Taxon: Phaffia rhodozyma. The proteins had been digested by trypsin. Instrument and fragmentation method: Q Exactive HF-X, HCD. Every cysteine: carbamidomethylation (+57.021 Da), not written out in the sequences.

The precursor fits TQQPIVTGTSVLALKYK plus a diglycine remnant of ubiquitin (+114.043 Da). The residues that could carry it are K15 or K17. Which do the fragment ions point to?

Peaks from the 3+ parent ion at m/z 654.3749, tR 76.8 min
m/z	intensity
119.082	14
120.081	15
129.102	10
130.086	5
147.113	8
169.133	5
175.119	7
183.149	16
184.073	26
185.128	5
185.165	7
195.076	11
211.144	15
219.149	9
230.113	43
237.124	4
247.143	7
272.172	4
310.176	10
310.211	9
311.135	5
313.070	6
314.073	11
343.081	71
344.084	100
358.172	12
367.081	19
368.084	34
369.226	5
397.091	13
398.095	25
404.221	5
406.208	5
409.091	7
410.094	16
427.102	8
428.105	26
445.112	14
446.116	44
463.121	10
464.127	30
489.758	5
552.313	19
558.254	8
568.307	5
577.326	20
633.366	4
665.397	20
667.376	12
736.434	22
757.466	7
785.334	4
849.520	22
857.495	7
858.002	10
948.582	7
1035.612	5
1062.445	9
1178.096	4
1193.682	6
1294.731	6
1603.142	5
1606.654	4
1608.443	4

Evidence: y1 at 147.113 and y2 at 310.176. Fits K15. Does not fit K17. The position is K15, as in TQQPIVTGTSVLALK(+114.04)YK.

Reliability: 99%
Fragment assignments: y1-H2O at 129.102; y1-NH3 at 130.086; y1 at 147.113; b2 at 230.113; y2 at 310.176; int. PIV at 310.211; b3 at 358.172; y3 at 552.313; b5 at 568.307; y4 at 665.397; b6 at 667.376; y5 at 736.434; y6 at 849.520; y15-H2O^2 at 857.495; y15-H2O^2 M+1 at 858.002; y7 at 948.582; y8 at 1035.612; y10 at 1193.682; y11 at 1294.731